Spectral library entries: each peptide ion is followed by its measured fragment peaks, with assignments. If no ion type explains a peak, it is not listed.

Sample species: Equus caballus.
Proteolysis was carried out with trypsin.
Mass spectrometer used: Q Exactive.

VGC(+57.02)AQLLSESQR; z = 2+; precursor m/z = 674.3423
(101.072, 35) [Imm-Q]
(129.103, 53) [a_2]
(133.043, 49) [Imm-C(cam)]
(175.119, 100) [y_1]
(317.128, 26) [b_3]
(360.136, 14) [internal C(+57.02)AQ]
(390.211, 25) [y_3]
(606.286, 52) [y_5]
(719.371, 59) [y_6]
(832.453, 44) [y_7]
(943.488, 17) [y_8-NH3]
(960.511, 34) [y_8]
(1031.552, 36) [y_9]
How sure: confident, 99%

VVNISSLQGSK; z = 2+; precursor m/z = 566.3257
(101.072, 15) [Imm-Q]
(129.103, 47) [y_1-H2O]
(130.087, 18) [y_1-NH3]
(147.113, 30) [y_1]
(171.150, 100) [a_2]
(199.145, 44) [b_2]
(291.167, 22) [y_3]
(313.188, 33) [b_3]
(402.199, 16) [y_4-NH3]
(419.226, 18) [y_4]
(619.340, 11) [y_6]
(706.374, 50) [y_7]
(819.458, 15) [y_8]
(933.501, 33) [y_9]
How sure: confident, 99%